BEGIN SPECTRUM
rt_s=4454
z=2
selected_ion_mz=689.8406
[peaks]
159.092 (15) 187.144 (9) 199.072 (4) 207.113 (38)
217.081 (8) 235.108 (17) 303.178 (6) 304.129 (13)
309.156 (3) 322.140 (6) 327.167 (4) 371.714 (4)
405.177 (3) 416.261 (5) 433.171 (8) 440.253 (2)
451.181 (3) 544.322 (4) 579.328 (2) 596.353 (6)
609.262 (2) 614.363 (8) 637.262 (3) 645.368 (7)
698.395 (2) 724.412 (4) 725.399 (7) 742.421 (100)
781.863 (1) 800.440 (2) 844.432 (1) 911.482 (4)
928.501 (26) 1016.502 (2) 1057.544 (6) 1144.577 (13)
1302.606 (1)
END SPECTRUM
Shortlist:
1) SFSEWPTQIRQ: almost certain
Modified residues: none
Molecular formula: C62H91N17O19
Bond coverage: 8 of 10
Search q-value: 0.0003
Organism: Salmo salar
Order taken from the database: S1-F2, R10-Q11
Fragment ions: imm(W) at 159.09, internal SE-H2O at 199.07, a2 at 207.11, internal SE at 217.08, b2 at 235.11, y2 at 303.18, b3-H2O at 304.13, internal PTQ-H2O at 309.16, b3 at 322.14, internal PTQ at 327.17, y6 2+ at 371.71, y3 at 416.26, b4-H2O at 433.17, internal PTQI at 440.25, b4 at 451.18, y4 at 544.32, internal PTQIR at 596.35, b5 at 637.26, y5 at 645.37, y6-H2O at 724.41, y6-NH3 at 725.40, y6 at 742.42, y7-NH3 at 911.48, y7 at 928.50, y8 at 1057.54, y9 at 1144.58

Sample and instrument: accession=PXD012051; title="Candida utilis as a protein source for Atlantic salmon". The specimen is from Salmo salar. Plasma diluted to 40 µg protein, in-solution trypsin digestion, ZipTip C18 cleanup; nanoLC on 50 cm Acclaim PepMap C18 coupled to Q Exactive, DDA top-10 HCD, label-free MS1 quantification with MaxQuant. Conditions of this sample: material: blood plasma. Proteins were subjected to digestion with trypsin. Recorded on Q Exactive.